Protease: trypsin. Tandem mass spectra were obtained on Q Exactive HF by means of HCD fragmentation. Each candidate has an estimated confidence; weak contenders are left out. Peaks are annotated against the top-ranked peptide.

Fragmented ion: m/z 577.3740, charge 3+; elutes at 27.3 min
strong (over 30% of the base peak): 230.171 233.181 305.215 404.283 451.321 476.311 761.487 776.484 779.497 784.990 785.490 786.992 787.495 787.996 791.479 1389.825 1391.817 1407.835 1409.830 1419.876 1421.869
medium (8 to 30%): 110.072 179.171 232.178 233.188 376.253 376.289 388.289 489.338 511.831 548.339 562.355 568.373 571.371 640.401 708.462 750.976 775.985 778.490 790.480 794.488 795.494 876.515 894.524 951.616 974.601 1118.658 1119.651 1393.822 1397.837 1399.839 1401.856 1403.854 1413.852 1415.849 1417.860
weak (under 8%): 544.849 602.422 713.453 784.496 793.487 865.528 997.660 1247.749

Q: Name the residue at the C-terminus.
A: Lysine, symbol K.

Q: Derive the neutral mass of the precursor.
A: From (m/z − 1.00728) × 3 we get 1729.100 Da.

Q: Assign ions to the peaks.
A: y1 at 451.321, y3 at 708.462, y4 at 779.497, y5 at 894.524, b1 at 404.283, b3 at 951.616, b3++ at 476.311, b4++ at 511.831, b5++ at 562.355, b6++ at 640.401, y4-H2O at 761.487, y5-H2O at 876.515, a1 at 376.289, parent-H2O+++ at 571.371, intact tag at 305.215

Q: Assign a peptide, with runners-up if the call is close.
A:
1. (+304.21)-VK(+304.21)DATRK(+304.21) (90%)

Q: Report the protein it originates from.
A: Carbamoyl-phosphate synthase [ammonia], mitochondrial (Cps1, Q8C196), residues 1223 to 1229.

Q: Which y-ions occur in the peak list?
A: y1, y3, y4 and y5.